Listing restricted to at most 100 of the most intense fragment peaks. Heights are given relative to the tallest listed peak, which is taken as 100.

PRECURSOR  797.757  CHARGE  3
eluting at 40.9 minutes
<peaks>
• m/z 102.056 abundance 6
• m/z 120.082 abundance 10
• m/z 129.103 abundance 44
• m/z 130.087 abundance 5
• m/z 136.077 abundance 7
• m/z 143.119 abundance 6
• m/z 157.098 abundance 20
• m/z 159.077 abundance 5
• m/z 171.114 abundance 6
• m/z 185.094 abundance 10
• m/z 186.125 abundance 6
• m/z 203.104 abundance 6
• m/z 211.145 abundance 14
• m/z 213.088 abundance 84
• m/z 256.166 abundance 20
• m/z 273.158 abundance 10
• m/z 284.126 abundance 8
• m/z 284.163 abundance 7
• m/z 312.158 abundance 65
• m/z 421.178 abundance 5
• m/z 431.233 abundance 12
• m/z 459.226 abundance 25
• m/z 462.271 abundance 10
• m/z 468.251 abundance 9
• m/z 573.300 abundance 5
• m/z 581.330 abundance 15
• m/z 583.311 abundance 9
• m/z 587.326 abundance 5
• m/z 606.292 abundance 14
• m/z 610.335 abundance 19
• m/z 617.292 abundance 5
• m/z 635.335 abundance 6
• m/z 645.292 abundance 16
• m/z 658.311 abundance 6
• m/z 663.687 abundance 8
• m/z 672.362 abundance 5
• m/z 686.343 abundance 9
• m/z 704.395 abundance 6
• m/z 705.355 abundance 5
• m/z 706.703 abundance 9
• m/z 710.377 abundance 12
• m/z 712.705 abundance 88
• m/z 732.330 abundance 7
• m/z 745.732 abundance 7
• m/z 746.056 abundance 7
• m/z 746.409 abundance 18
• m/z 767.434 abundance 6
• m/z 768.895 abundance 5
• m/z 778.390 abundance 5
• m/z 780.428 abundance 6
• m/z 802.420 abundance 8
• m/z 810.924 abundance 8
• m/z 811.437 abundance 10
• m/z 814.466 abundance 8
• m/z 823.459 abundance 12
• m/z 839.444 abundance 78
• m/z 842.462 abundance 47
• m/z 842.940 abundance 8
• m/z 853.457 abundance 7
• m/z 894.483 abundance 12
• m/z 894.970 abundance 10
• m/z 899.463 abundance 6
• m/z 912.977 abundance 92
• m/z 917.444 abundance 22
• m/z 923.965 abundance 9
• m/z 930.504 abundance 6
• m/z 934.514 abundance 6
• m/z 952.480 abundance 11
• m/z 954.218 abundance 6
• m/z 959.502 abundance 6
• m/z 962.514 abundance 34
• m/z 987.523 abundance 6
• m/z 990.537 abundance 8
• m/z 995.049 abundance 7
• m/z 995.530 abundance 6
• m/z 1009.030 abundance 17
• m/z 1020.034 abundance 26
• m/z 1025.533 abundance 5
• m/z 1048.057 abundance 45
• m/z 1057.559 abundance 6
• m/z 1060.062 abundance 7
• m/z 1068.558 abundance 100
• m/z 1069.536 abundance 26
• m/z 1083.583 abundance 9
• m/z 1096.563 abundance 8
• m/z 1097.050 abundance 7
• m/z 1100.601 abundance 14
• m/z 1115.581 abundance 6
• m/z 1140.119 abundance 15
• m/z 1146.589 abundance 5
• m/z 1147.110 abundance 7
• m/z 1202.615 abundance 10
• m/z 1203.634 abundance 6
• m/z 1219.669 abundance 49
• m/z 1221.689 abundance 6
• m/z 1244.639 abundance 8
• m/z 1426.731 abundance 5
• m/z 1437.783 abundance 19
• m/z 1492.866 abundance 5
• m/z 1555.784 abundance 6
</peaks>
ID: VGVPDVFGESGKPGELLEKYGLT 99%
PTMs: none | Molecular formula: C109H171N25O35 | Intensity explained: 54% | Protein match: Transketolase (SAMN02745219_00566, A0A1M6C240) | Peptide ends: one end was not made by the enzyme
Ions assigned: 102.056 (y1-H2O) | 120.082 (imm F) | 129.103 (a2) | 136.077 (imm Y) | 157.098 (b2) | 256.166 (b3) | 273.158 (int SGK) | 284.126 (int PGE) | 312.158 (int VPD) | 459.226 (int PDVF) | 462.271 (int KYGL) | 468.251 (b5) | 581.330 (y5) | 610.335 (y11^2) | 635.335 (b13^2) | 645.292 (int PDVFGE) | 710.377 (y6) | 712.705 (y20^3) | 745.732 (y21^3) | 746.409 (y14^2) | 802.420 (y15-NH3^2) | 810.924 (y15^2) | 823.459 (y7) | 839.444 (y16^2) | 912.977 (y17^2) | 962.514 (y18^2) | 1020.034 (y19^2) | 1068.558 (y20^2) | 1146.589 (y22^2) | 1202.615 (y11-NH3) | 1219.669 (y11)

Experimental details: The sample under study is from Desulfofundulus sp. TPOSR. Recorded for this sample: strain: TPOSR (DSM 110707); genome: GCF_011393055.1; material: cells; treatment: methanol (20 mM) as electron donor; time: mid-exponential phase. Digestion was done with trypsin. The instrument was Orbitrap Exploris 480, and the fragmentation method was HCD.